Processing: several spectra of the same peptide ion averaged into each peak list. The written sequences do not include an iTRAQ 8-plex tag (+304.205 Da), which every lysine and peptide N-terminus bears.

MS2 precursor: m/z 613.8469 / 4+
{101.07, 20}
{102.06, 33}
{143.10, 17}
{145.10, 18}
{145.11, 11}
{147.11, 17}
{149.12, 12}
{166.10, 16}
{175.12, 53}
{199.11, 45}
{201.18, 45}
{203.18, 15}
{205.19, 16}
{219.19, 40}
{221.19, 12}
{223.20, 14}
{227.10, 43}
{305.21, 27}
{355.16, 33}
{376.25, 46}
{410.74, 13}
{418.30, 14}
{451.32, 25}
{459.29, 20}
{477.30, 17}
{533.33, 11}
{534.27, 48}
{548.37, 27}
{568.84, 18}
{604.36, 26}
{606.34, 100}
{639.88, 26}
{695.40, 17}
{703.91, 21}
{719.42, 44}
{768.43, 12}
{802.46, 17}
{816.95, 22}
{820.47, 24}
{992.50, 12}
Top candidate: ATELTPEQAAAVKPFDR
Conf.: firm, 99%
Runners-up: none
Modifications: only the fixed ones
Elemental formula: C95[13C]14H178N28[15N]2O33
Backbone bonds with an ion: 13 of 16
Protein match: Protein YdgH (ydgH, P76177)
Residues: 23-39
Residues the ladder does not order: V12-K13, P14-D16
Assigned peaks: 101.07: imm Q | 102.06: imm E | 175.12: y1 | 199.11: TP internal | 227.10: PE internal | 305.21: intact tag | 355.16: PEQ internal | 376.25: b1 | 459.29: b2-H2O | 477.30: b2 | 533.33: y6++ | 534.27: y4 | 568.84: y7++ | 604.36: y8++ | 606.34: b3 | 639.88: y9++ | 695.40: y10-NH3++ | 703.91: y10++ | 719.42: b4 | 768.43: y11++ | 802.46: b5-H2O | 816.95: y12++ | 820.47: b5

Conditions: Source species: Escherichia coli. Dissociation method: HCD.